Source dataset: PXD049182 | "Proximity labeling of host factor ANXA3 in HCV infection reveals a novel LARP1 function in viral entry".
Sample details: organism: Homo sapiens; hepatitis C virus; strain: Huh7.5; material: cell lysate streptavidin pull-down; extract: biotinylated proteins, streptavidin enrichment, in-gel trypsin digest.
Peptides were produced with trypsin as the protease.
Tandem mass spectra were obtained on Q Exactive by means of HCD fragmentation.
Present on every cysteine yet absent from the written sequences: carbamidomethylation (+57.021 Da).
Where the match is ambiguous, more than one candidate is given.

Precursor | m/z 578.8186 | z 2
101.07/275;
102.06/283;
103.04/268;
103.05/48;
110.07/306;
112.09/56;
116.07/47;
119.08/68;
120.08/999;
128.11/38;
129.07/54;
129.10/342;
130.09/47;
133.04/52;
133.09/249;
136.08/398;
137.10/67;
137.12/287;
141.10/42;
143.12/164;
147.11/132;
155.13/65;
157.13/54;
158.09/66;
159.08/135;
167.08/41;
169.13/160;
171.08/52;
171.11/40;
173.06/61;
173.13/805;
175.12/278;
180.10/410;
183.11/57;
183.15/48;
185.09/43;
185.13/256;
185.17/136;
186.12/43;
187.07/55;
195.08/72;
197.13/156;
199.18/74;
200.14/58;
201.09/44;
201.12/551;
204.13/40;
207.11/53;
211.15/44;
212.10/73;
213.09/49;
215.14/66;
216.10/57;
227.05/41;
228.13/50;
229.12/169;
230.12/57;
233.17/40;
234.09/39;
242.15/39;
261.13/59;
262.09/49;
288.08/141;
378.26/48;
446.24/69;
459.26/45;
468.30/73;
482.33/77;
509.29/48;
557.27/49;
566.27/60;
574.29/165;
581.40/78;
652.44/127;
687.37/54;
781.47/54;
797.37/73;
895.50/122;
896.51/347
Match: LM[+15.9949]DEAVLALR[+10.0083]
ID confidence: fairly high
Modifications: oxidation on M2 and a heavy SILAC label on R10 | Elemental formula: C43[13C]6H87N9[15N]4O16S | Intensity explained: 13% | Bonds covered: 5 of 9 | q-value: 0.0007 | Protein: Stalled ribosome sensor GCN1 (GCN1, Q92616) | Residues the ladder does not order: L1-M2, D3-E4, L7-L9
Annotation:
| m/z | ion |
|---|---|
| 896.51 | y8 |
| 102.06 | imm(E) |
| 185.13 | y1 |
| 197.13 | b2-64 |
| 652.44 | y6 |
| 581.40 | y5 |
| 482.33 | y4 |
| 261.13 | b2 |